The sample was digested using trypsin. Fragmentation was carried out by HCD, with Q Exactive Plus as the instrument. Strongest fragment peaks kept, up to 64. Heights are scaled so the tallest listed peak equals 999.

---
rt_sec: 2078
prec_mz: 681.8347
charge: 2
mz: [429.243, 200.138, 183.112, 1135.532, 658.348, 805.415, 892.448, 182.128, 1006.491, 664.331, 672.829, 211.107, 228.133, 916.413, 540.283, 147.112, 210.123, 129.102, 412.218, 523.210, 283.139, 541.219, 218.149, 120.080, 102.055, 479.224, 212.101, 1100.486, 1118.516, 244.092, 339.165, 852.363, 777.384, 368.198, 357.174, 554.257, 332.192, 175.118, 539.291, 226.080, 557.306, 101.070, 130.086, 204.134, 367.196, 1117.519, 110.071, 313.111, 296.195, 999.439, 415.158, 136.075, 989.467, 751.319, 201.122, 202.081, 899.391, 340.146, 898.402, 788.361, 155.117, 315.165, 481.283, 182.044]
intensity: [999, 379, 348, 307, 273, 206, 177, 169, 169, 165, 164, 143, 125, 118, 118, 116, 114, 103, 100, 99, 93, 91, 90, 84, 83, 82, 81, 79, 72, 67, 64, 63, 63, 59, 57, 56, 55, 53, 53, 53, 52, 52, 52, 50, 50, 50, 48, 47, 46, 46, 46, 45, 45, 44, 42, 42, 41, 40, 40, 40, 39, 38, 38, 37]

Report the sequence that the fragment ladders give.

Since the precursor at m/z 681.8347 has charge 2+, its neutral mass is 1361.655 Da.

From the C-terminus, the y series, with water plus one proton (19.018) as its origin:
y1 147.112: +128.094 = K
y2 218.149: +71.037 = A
y3 332.192: +114.043 = N
y4 429.243: +97.051 = P
y5 557.306: +128.063 = Q
y6 658.348: +101.042 = T
y7 805.415: +147.067 = F
y8 892.448: +87.033 = S
y9 1006.491: +114.043 = N
y10 1135.532: +129.041 = E
Whole peptide (MH+) minus the last y ion: 227.13 = a gap that could be A + R, or L/I + N, or Q + V

The b series is read from the N-terminus and starts from a proton (1.007):
b2 228.133: +227.126 = a gap that could be A + R, or L/I + N, or Q + V
b3 357.174: +129.041 = E

Reading, N- to C-terminus: <227.126>ENSFTQPNAK (unresolved stretches are given as masses).

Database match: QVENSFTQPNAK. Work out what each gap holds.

QV weighs 227.127, for the gap of 227.126.
Its calculated mass is 1361.658 Da, and the precursor gives 1361.655.

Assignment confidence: 0.99
Matched peaks: a1 = 101.070, imm E = 102.055, imm F = 120.080, y1-H2O = 129.102, y1-NH3 = 130.086, y1 = 147.112, a2 = 200.138, y2-NH3 = 201.122, int NS = 202.081, b2-H2O = 210.123, b2-NH3 = 211.107, int PN = 212.101, y2 = 218.149, int EN-H2O = 226.080, b2 = 228.133, int EN = 244.092, int PNA = 283.139, y3-NH3 = 315.165, y3 = 332.192, b3-H2O = 339.165, b3-NH3 = 340.146, b3 = 357.174, y4-NH3 = 412.218, y4 = 429.243, b5-NH3 = 541.219, y5 = 557.306, y6 = 658.348, p-H2O++ = 672.829, b7-H2O = 788.361, y7 = 805.415, y8 = 892.448, b8-H2O = 916.413, y9-NH3 = 989.467, y9 = 1006.491, y10-H2O = 1117.519, y10-NH3 = 1118.516, y10 = 1135.532